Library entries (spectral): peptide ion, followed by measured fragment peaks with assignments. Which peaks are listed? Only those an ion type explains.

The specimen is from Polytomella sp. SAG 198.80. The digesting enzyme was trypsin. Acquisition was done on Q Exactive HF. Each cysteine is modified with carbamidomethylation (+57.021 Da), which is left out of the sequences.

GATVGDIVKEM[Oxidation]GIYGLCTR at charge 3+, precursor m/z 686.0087
136.0750	34	immonium Y
158.0908	42	y1-NH3
175.1178	37	y1
212.1016	97	b3-H2O
230.1120	66	b3
286.1371	120	internal-GDI
311.1689	49	b4-H2O
357.2120	54	internal-VKE
385.2061	79	internal-VGDI
436.1950	36	y3
549.2803	43	y4
606.2985	374	y5
640.3251	171	y11-CH4SO++
672.3201	253	y11++
689.8555	49	y12-CH4SO++
721.8521	121	y12++
769.3610	999	y6
832.4199	193	y15-CH4SO++
864.4177	294	y15++
882.4390	112	y7
939.4637	638	y8
1022.4975	560	y9-CH4SO
1086.4941	319	y9
1151.5413	973	y10-CH4SO
1215.5417	687	y10
1279.6371	728	y11-CH4SO
1343.6414	407	y11
Confidence: high

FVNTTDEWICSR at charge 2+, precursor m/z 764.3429
120.0802	57	immonium F
175.1178	36	y1
186.1225	26	internal-VN-CO
214.1170	15	internal-VN
216.0961	21	internal-NT
219.1478	99	a2
247.1422	31	b2
262.1492	14	y2
274.1212	17	internal-IC
422.1786	101	y3
431.1531	15	internal-DEW
535.2612	131	y4
721.3414	273	y5
850.3805	389	y6
965.4065	406	y7
1066.4523	656	y8
1167.4978	360	y9
1264.5194	314	y10-NH3
1281.5454	999	y10
Confidence: high

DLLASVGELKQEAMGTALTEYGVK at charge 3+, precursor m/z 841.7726
129.1023	42	y1-H2O
136.0754	33	immonium Y
147.1125	40	y1
201.1231	131	a2
229.1180	223	b2
242.1859	36	internal-LK
286.1394	26	internal-VGE
290.1156	27	internal-MGT
300.1556	34	internal-GEL
303.2039	41	y3
342.2011	167	b3
373.1680	29	internal-SVGE
399.2222	28	internal-VGEL
413.2402	70	b4
466.2628	173	y4
482.2630	82	b5-H2O
595.2985	290	y5
642.3540	74	b12++
696.3536	398	y6
809.4314	453	y7
880.4677	306	y8
1038.5446	999	y10
1169.5771	399	y11
1240.6147	530	y12
1369.6711	219	y13
1497.7140	305	y14
Confidence: high